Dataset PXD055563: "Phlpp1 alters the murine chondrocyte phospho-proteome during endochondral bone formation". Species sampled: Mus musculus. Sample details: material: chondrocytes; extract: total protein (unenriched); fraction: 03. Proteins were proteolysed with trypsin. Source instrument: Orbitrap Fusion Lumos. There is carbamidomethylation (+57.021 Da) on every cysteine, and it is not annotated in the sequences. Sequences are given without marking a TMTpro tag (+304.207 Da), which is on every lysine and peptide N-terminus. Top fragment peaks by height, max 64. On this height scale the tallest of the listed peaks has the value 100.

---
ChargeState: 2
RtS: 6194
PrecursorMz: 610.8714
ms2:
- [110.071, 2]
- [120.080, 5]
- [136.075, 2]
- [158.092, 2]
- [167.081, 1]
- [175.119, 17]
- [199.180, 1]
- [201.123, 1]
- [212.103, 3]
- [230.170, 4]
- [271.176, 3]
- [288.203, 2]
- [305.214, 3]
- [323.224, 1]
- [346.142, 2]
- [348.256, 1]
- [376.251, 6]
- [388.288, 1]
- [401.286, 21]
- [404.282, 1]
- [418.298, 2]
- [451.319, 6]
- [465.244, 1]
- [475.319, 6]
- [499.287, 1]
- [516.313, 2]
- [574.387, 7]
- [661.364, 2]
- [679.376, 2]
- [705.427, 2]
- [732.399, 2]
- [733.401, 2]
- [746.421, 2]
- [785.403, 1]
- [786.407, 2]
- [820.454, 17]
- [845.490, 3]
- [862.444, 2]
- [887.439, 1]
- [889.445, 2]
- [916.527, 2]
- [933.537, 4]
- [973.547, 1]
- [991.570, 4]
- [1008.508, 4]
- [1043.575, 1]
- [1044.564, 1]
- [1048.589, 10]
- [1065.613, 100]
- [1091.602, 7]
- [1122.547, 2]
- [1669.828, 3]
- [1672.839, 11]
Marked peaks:
175.119	y1 +R
288.203	y2 +L
401.286	y3 +L
516.313	y4 +D
746.421	y6 +VM
845.490	y7 +V
376.251	b1 +A
475.319	b2 +V
574.387	b3 +V
705.427	b4 +M
820.454	b5 +D
933.537	b6 +L
158.092	y1-17
271.176	y2-17
499.287	y4-17
348.256	a1
346.142	internal-VMD
305.214	intact tag
Proposed peptides: {"AVVMDLLR": "99%"}
PTMs: only the fixed ones
Error: -0.1 ppm
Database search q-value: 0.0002
Protein match: Acetyl-CoA carboxylase 1 (Acaca, Q5SWU9)
Position in protein: 984-991